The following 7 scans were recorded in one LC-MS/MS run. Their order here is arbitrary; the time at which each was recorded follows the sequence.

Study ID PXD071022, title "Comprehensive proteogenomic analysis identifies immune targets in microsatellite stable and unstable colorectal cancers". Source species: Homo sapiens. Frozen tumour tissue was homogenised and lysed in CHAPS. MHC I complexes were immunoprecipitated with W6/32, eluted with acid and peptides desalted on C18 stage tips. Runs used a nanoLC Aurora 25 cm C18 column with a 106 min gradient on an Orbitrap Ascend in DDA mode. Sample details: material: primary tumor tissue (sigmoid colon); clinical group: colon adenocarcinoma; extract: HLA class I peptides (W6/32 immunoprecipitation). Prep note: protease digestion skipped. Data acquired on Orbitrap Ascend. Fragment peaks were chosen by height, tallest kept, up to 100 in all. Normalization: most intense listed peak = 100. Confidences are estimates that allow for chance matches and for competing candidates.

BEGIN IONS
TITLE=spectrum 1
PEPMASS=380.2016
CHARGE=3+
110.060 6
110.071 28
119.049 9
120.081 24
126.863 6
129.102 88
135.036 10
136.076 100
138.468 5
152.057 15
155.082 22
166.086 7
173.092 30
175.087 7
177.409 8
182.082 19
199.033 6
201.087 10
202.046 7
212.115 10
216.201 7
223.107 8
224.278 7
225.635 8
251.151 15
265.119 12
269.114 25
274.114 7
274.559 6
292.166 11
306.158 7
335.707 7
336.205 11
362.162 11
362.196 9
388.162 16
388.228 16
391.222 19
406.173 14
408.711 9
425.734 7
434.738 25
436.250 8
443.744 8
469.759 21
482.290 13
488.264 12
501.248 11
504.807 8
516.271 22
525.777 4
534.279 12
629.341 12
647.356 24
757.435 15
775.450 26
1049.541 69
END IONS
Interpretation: AEYKKLHSY
Confidence: 0.99
Also possible: none found
Peaks accounted for: Y immonium at 136.076 | y8-H2O+ at 1049.541 | a2+ at 173.092 | H immonium at 110.071 | y6+ at 775.450 | y2+ at 269.114 | y5+ at 647.356 | y7++ at 469.759 | y1+ at 182.082 | y6++ at 388.228 | y3-H2O+ at 388.162 | y6-H2O+ at 757.435 | int. LH at 251.151 | y3+ at 406.173 | y8++ at 534.279 | y5-H2O+ at 629.341 | y4-H2O+ at 501.248 | int. YK at 292.166 | b2+ at 201.087
Retention time: 23.6 min

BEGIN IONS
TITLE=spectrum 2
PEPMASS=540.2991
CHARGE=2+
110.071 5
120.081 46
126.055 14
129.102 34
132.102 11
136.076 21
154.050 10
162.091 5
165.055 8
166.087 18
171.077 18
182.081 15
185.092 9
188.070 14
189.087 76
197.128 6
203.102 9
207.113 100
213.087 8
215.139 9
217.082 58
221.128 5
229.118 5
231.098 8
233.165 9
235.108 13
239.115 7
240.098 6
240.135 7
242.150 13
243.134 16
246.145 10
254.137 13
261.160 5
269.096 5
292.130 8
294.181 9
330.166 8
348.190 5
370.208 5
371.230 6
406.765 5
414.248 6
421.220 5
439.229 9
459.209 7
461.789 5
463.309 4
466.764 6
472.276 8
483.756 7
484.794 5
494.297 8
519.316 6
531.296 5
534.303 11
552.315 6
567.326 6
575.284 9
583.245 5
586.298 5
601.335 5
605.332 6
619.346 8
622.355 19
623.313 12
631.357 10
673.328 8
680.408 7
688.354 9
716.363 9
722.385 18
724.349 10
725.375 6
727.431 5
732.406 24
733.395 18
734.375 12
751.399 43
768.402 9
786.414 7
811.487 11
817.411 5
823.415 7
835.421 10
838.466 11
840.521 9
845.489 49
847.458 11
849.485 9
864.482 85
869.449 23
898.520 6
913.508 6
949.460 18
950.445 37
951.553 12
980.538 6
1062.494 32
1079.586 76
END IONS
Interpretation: SFITHSLKF
Confidence: 0.99
Also possible: none found
Peaks accounted for: a2+ at 207.113 | precursor+ at 1079.586 | y7+ at 845.489 | F immonium at 120.081 | y6+ at 732.406 | y1+ at 166.087 | b2+ at 235.108 | y5+ at 631.357 | b7-H2O+ at 768.402 | y2+ at 294.181 | int. ITHS at 439.229 | b6+ at 673.328 | y4+ at 494.297 | b7+ at 786.414 | precursor-H2O++ at 531.296 | b5+ at 586.298 | b3+ at 348.190 | H immonium at 110.071
Further peaks fit a co-eluting peptide: SELEKTFNL/2 at m/z 540.78, with y1+ at 132.102 | b2+ at 217.082 | y2+ at 246.145 | b3+ at 330.166 | b4+ at 459.209 | y5+ at 622.355 | b6+ at 688.354 | y6+ at 751.399 | b7+ at 835.421 | y7+ at 864.482 | b8+ at 949.460
Retention time: 78.5 min

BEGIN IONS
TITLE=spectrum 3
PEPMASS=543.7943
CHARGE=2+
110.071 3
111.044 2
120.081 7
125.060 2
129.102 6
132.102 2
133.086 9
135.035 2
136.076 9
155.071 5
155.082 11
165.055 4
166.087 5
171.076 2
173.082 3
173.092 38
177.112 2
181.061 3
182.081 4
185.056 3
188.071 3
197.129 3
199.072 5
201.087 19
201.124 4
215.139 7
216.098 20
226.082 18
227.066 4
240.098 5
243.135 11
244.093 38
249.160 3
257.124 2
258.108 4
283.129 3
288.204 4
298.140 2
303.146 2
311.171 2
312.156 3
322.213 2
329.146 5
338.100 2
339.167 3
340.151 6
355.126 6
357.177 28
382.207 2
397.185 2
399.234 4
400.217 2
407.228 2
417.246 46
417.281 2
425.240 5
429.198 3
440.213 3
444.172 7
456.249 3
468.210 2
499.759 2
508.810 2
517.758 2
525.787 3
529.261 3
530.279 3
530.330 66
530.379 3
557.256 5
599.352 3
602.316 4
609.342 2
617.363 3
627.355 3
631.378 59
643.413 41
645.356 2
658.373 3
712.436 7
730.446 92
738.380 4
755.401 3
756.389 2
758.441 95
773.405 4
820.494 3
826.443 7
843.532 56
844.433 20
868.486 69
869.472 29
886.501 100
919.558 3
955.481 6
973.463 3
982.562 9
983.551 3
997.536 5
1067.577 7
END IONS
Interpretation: AEQDLIREL
Confidence: 0.99
Also possible: none found
Peaks accounted for: y7+ at 886.501 | y6+ at 758.441 | y7-H2O+ at 868.486 | y4+ at 530.330 | y3+ at 417.246 | y5+ at 643.413 | a2+ at 173.092 | int. QD at 244.093 | y7-NH3+ at 869.472 | int. QDL at 357.177 | int. QD-CO at 216.098 | b2+ at 201.087 | y2-H2O+ at 243.135 | b4+ at 444.172 | b7+ at 826.443 | b8+ at 955.481 | y8-H2O+ at 997.536 | b3+ at 329.146 | int. EQ-H2O at 240.098 | b5+ at 557.256 | y3-H2O+ at 399.234 | int. EQ at 258.108 | a5+ at 529.261 | y5++ at 322.213 | y1+ at 132.102 | y3-NH3+ at 400.217 | y8-NH3++ at 499.759
Retention time: 78.9 min

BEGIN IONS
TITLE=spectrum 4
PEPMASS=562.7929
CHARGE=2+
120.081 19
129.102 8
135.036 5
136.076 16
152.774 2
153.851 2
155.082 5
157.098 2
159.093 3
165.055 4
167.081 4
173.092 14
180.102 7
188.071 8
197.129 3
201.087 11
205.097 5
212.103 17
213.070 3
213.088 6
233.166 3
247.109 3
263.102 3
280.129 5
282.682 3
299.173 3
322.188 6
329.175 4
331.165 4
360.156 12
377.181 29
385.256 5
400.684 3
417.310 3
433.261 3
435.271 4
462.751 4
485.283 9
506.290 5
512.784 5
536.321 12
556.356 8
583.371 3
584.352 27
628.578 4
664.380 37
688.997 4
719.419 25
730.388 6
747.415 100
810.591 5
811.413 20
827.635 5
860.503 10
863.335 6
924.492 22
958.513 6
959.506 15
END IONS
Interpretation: AELM[Oxidation]QTLRF
Confidence: 0.99
Also possible: none found
Peaks accounted for: y6-CH4SO+ at 747.415 | y5+ at 664.380 | y7+ at 924.492 | y6+ at 811.413 | F immonium at 120.081 | b8+ at 959.506 | a2+ at 173.092 | y4+ at 536.321 | b2+ at 201.087 | y7-CH4SO+ at 860.503 | y2+ at 322.188 | y7++ at 462.751 | y3+ at 435.271
Retention time: 75.4 min

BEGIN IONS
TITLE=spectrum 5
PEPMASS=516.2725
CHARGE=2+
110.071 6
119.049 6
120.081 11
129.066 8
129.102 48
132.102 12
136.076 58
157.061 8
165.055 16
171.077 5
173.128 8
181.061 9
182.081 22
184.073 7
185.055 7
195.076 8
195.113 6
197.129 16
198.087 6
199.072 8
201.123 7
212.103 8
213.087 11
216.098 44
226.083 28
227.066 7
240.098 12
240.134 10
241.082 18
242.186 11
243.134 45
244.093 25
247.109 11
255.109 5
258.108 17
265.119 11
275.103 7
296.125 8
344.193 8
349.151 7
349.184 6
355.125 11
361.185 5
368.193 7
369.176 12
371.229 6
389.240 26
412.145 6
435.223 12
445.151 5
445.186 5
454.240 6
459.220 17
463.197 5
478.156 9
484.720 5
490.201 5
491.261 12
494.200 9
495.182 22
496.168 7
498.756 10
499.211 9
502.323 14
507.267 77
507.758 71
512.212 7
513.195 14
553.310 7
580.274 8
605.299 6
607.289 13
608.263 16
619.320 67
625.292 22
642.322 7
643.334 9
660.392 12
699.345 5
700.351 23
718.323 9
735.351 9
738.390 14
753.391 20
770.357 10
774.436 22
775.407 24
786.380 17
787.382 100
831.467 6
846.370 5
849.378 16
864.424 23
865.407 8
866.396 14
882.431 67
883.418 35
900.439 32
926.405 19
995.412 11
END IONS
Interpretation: QENGTLKEI
Confidence: 0.99
Also possible: none found
Peaks accounted for: precursor-H2O++ at 507.267 | precursor-NH3++ at 507.758 | b8-H2O+ at 882.431 | y2-H2O+ at 243.134 | b8-NH3+ at 883.418 | b8+ at 900.439 | y3+ at 389.240 | b6-H2O+ at 625.292 | y7+ at 774.436 | b7-H2O+ at 753.391 | b2-NH3+ at 241.082 | b2+ at 258.108 | b5-NH3+ at 513.195 | y4+ at 502.323 | y1+ at 132.102 | b2-H2O+ at 240.098 | y6+ at 660.392 | b3-NH3+ at 355.125 | b5-H2O+ at 512.212 | b4-NH3+ at 412.145 | y3-H2O+ at 371.229
Retention time: 42.0 min

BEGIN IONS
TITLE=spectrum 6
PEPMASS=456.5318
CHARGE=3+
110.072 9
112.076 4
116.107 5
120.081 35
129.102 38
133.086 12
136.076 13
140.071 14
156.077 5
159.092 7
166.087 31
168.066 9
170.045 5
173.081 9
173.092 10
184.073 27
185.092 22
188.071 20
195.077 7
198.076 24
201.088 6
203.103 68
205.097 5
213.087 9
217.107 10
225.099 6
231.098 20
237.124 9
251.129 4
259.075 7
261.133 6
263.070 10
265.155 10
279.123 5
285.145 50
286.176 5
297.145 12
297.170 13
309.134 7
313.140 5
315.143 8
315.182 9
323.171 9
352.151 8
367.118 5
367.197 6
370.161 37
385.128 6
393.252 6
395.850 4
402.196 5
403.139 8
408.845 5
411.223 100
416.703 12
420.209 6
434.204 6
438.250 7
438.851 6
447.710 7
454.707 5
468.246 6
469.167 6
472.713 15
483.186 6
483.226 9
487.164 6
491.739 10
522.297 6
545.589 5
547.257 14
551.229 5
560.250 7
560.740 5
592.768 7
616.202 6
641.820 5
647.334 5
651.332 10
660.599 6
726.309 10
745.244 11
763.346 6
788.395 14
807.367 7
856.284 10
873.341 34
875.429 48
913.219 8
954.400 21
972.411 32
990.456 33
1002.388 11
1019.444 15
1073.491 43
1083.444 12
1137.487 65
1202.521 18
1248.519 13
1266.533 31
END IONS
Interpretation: TEM[Oxidation]DSHEEKVF
Confidence: 0.99
Also possible: none found
Peaks accounted for: a2+ at 203.103 | y9+ at 1137.487 | y7+ at 875.429 | y9-CH4SO+ at 1073.491 | F immonium at 120.081 | y8+ at 990.456 | y1+ at 166.087 | y10+ at 1266.533 | b2+ at 231.098 | y6+ at 788.395 | y10-H2O+ at 1248.519 | y2+ at 265.155 | y5+ at 651.332 | b2-H2O+ at 213.087 | H immonium at 110.072 | y9-H2O++ at 560.250 | y3+ at 393.252 | y4+ at 522.297 | int. M[Oxidation]DSH at 487.164 | int. SHEE at 483.186 | int. DSHE at 469.167 | y9-NH3++ at 560.740
Retention time: 35.4 min

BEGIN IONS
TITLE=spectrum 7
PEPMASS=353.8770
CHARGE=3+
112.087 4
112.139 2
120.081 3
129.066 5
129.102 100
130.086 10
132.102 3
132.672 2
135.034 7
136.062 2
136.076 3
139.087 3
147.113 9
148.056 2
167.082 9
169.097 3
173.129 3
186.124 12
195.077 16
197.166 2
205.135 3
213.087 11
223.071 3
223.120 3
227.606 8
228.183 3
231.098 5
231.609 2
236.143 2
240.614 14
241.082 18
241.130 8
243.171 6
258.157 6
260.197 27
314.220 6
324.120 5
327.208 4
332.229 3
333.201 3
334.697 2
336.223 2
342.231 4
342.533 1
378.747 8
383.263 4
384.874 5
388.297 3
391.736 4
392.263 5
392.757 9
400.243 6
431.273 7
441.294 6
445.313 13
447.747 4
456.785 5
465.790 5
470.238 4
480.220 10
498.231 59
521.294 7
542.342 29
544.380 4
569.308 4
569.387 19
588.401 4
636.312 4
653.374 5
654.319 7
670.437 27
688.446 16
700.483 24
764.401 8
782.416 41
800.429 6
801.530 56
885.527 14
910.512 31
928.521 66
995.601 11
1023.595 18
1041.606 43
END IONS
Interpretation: EETRVGKKL
Confidence: 0.99
Also possible: none found
Peaks accounted for: b8+ at 928.521 | b4-H2O+ at 498.231 | y7+ at 801.530 | b7-H2O+ at 782.416 | b8-H2O+ at 910.512 | y2+ at 260.197 | y6+ at 700.483 | b2-H2O+ at 241.082 | y4+ at 445.313 | int. GK at 186.124 | y7-NH3++ at 392.757 | b6-H2O+ at 654.319 | y2-NH3+ at 243.171 | int. RVGK at 441.294 | b7+ at 800.429 | int. TR at 258.157 | int. GKK at 314.220 | y8++ at 465.790 | y7-H2O++ at 392.263 | y8-H2O++ at 456.785 | a2+ at 231.098 | y6-NH3++ at 342.231 | y5+ at 544.380 | R-NH3 immonium at 112.087 | y1+ at 132.102
Retention time: 14.9 min